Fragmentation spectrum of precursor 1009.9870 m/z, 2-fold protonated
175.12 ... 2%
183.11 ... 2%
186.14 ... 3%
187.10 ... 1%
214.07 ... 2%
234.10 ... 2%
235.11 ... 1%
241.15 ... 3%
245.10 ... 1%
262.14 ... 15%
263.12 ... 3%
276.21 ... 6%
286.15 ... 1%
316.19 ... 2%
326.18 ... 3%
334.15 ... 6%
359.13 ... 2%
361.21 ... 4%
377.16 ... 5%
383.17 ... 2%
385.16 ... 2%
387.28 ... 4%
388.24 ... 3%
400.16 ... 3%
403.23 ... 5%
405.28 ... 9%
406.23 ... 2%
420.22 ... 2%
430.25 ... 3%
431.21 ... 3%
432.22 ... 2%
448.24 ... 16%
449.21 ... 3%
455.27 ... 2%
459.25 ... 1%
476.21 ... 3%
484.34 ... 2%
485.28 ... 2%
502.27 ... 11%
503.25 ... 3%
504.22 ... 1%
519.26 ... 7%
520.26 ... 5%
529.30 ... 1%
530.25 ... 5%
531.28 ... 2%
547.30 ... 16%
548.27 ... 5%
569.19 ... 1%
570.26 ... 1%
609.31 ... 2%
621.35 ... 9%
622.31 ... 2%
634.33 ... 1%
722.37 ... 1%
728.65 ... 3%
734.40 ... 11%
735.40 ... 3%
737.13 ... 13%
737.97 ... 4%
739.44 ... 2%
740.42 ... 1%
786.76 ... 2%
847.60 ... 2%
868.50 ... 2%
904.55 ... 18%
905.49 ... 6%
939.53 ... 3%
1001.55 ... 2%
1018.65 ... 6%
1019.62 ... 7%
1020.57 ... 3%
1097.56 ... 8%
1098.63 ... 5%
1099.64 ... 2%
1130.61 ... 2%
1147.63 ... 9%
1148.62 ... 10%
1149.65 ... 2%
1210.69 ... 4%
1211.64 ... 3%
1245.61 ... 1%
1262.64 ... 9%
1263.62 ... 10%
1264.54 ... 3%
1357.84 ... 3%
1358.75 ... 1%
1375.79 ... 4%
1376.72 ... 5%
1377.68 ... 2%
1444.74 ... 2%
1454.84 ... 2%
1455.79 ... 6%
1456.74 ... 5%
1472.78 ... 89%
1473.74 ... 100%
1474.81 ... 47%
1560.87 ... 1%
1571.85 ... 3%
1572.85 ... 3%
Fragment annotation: 276.21 y2+ +TR, 405.28 y3+ +E, 520.26 y4+ +D, 621.35 y5+ +T, 734.40 y6+ +I, 847.60 y7+ +I, 904.55 y8+ +G, 1018.65 y9+ +N, 1147.63 y10+ +E, 1262.64 y11+ +D, 1375.79 y12+ +L, 1472.78 y13+ +P, 737.13 y13++, 1571.85 y14+ +V, 334.15 b3+ +ADF, 448.24 b4+ +N, 547.30 b5+ +V, 387.28 y3-H2O+, 502.27 y4-H2O+, 1357.84 y12-H2O+, 1454.84 y13-H2O+, 1455.79 y13-NH3+, 316.19 b3-H2O+, 430.25 b4-H2O+, 431.21 b4-NH3+, 529.30 b5-H2O+, 530.25 b5-NH3+, 739.44 b7-H2O+, 1097.56 b10-H2O+, 519.26 a5+, 406.23 y3+ M+1, 449.21 b4+ M+1, 531.28 b5-NH3+ M+1, 548.27 b5+ M+1, 622.31 y5+ M+1, 735.40 y6+ M+1, 905.49 y8+ M+1, 1456.74 y13-NH3+ M+1, 1473.74 y13+ M+1
Likeliest peptide: ADFNVPLDENGIITDETR
P(correct): 0.99
Modifications: none; Molecular formula: C86H135N23O33; Monoisotopic mass: 2017.9593 Da; Explained intensity: 65%

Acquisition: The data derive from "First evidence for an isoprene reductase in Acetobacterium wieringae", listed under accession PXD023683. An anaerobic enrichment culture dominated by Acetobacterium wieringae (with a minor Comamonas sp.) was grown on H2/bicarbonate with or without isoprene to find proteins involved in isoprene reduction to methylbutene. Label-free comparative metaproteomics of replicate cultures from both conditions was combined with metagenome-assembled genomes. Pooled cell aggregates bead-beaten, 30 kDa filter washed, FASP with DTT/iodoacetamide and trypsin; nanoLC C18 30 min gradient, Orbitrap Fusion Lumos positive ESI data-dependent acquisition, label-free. The proteins had been digested by trypsin. The mass spectrometer used was Orbitrap Fusion Lumos, with HCD as the fragmentation method. Low-resolution MS/MS; allow 0.5 m/z on fragment masses.